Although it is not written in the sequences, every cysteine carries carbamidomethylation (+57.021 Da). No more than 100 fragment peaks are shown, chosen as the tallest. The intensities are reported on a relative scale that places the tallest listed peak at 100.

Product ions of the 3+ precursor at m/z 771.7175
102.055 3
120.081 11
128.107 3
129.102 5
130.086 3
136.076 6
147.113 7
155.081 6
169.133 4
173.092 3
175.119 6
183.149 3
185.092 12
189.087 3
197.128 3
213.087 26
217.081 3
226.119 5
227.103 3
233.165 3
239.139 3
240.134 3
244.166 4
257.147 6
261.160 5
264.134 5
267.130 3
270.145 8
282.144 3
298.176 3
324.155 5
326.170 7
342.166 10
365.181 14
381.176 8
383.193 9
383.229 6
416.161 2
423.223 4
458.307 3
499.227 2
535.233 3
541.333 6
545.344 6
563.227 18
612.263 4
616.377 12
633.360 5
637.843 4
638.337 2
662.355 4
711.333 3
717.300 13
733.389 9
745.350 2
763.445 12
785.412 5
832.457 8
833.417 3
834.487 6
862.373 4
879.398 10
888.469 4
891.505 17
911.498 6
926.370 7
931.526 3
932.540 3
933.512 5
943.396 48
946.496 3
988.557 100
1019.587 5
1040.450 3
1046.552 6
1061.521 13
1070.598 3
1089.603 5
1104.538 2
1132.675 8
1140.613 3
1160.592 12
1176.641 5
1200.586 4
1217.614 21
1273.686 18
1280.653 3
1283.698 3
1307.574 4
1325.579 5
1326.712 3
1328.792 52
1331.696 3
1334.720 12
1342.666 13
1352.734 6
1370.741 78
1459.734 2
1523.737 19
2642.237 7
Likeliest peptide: M[Oxidation]PGNFPGPEPPSTPGAFASGLLR
How sure: very high, 98%
Mass error: +2.0 ppm
Intensity explained: 52%
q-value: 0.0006
Explained peaks: 102.055: imm(E), 120.081: imm(F), 155.081: int PG, 175.119: y(1), 185.092: int PS, 189.087: int ST, 226.119: int PGA, 227.103: int PE, 264.134: int PPS-H2O, 282.144: int PPS, 324.155: int PEP, 381.176: int PGPE, 383.193: int PPST, 416.161: b(4), 458.307: y(4), 499.227: b(5)-CH4SO, 535.233: a(5), 545.344: y(5), 563.227: b(5), 616.377: y(6), 717.300: b(7), 763.445: y(7), 834.487: y(8), 879.398: b(9)-CH4SO, 891.505: y(9), 926.370: b(9)-NH3, 943.396: b(9), 988.557: y(10), 1040.450: b(10), 1089.603: y(11), 1176.641: y(12), 1273.686: y(13), 1307.574: b(13)-H2O, 1325.579: b(13), 1352.734: y(14)-H2O, 1370.741: y(14)

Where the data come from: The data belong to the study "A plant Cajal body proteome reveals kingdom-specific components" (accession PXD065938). The sample originates from Nicotiana benthamiana. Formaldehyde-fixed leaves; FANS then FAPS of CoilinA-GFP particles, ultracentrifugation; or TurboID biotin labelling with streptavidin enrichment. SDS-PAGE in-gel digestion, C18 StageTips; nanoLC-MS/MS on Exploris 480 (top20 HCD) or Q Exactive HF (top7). The sample: material: leaf nuclear fractions and isolated Cajal bodies; extract: fluorescence-activated sorted nuclei and particles, crosslink reversed; method: label-free, Orbitrap Exploris 480, top20 HCD; pooled peak list. The peptides result from digestion with trypsin. Fragment m/z values are singly charged equivalents where a charge could be assigned, and as recorded otherwise.